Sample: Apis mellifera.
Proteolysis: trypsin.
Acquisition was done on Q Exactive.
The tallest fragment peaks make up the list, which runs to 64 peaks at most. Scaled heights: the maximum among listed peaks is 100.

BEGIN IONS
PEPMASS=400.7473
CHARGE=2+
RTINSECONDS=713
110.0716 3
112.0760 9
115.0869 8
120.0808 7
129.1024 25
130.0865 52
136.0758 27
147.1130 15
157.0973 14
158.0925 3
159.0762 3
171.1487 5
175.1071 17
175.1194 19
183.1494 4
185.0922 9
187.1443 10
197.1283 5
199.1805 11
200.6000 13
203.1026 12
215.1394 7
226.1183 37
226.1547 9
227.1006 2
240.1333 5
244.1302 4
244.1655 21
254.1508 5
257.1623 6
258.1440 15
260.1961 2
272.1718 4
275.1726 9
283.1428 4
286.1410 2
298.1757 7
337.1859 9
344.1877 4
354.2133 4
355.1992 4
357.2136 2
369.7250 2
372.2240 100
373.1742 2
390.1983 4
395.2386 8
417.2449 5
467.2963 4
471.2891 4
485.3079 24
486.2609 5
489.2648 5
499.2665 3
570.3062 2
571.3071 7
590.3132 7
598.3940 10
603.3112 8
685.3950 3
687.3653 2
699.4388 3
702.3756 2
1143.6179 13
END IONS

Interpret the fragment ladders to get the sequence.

At charge 2+, a precursor m/z of 400.7473 gives a neutral mass of 799.480 Da.

y ladder, starting at 19.018 for water plus a proton, read from the C-terminus:
y1 147.1130: +128.0952 = K
y2 275.1726: +128.0596 = Q
y3 372.2240: +97.0514 = P
y4 485.3079: +113.0839 = L/I
y5 598.3940: +113.0861 = L/I
y6 699.4388: +101.0448 = T
Remainder from the last y ion to MH+: 101.05 = T

TTILPQK matches; calculated mass 799.480 Da. The steps do not tell L from I, so the letters chosen there are not shown by the ladders.

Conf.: 0.99
Annotation:
ion	m/z
y1-H2O	129.1024
y1-NH3	130.0865
y1	147.1130
a2	175.1071
b2-H2O	185.0922
internal-TI-CO	187.1443
internal-TI-H2O	197.1283
b2	203.1026
internal-TI	215.1394
internal-PQ	226.1183
y2-H2O	257.1623
y2-NH3	258.1440
y2	275.1726
b3-H2O	298.1757
y3-H2O	354.2133
y3-NH3	355.1992
y3	372.2240
y4-H2O	467.2963
y4	485.3079
y5	598.3940
y6	699.4388